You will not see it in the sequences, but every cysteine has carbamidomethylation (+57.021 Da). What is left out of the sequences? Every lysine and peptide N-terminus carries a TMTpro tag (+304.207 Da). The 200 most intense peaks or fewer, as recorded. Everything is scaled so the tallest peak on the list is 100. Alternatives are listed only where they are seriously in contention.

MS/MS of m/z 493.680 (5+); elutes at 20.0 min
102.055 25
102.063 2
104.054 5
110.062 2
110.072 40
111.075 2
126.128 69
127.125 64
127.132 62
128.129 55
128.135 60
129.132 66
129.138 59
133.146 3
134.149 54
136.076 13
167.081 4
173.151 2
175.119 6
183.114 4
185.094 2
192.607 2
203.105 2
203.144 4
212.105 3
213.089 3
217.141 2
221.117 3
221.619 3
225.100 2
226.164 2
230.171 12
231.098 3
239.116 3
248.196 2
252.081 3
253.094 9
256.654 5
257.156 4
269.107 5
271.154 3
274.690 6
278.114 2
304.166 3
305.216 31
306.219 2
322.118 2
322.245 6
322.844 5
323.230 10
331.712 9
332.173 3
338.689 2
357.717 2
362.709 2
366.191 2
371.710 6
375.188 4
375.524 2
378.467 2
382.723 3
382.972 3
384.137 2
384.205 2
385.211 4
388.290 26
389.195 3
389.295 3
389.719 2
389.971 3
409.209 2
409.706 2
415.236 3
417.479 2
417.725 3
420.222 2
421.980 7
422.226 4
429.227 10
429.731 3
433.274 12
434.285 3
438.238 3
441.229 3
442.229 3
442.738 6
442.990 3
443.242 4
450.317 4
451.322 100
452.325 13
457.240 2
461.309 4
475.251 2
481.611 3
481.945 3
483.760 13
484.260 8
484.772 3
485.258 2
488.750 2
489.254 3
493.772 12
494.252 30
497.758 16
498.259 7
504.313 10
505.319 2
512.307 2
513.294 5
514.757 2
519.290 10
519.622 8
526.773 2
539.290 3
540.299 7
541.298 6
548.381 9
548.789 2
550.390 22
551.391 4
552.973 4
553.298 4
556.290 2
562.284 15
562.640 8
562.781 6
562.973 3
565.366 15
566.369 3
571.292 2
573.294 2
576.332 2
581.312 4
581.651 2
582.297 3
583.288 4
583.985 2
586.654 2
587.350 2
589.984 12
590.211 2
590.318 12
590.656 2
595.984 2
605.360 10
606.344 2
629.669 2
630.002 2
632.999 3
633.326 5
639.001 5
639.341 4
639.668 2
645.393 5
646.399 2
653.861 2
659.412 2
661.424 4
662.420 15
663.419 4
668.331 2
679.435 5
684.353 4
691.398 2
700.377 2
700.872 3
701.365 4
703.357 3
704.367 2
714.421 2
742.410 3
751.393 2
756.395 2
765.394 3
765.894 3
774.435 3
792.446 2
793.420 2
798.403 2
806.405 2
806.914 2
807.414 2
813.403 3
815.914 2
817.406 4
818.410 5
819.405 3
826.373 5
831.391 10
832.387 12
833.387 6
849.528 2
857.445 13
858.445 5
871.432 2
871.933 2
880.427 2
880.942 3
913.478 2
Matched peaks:
451.322	y1+
226.164	y1++
550.390	y2+
679.435	y3+
433.274	b1+
504.313	b2+
605.360	b3+
371.710	b4++
857.445	b5+
429.227	b5++
497.758	b6++
332.173	b6+++
562.284	b7++
375.188	b7+++
519.290	b8+++
595.984	b10+++
639.001	b11+++
661.424	y3-H2O+
587.350	b3-H2O+
362.709	b4-H2O++
420.222	b5-H2O++
488.750	b6-H2O++
203.105	ET-CO internal
213.089	ET-H2O internal
225.100	HD-CO internal
231.098	ET internal
239.116	TH internal
253.094	HD internal
691.398	EKE internal
792.446	EKET internal
102.055	Imm-E
110.072	Imm-H
305.216	tag ion
126.128	reporter
127.125	reporter
127.132	reporter
128.129	reporter
128.135	reporter
129.132	reporter
129.138	reporter
133.146	reporter
134.149	reporter
111.075	Imm-H isotope
306.219	tag ion isotope
375.524	b7+++ isotope
429.731	b5++ isotope
452.325	y1+ isotope
489.254	b6-H2O++ isotope
498.259	b6++ isotope
505.319	b2+ isotope
519.622	b8+++ isotope
551.391	y2+ isotope
562.781	b7++ isotope
639.341	b11+++ isotope
858.445	b5+ isotope
Candidates, best first:
1. QATHDHEKETEVK (very high)
Modified residues: only the fixed ones; Molecular formula: C88[13C]21H177N23[15N]6O34; Theoretical neutral mass: 2463.3539 Da; Explained intensity: 61%; Backbone bonds with an ion: 11 of 12; Protein match: High mobility group protein 20A (Hmg20a, Q9DC33); Position in protein: 198-210

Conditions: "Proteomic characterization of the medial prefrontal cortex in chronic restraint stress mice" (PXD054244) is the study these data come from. Species sampled: Mus musculus. Digestion enzyme: trypsin. The experiment used Orbitrap Fusion Lumos as its mass spectrometer.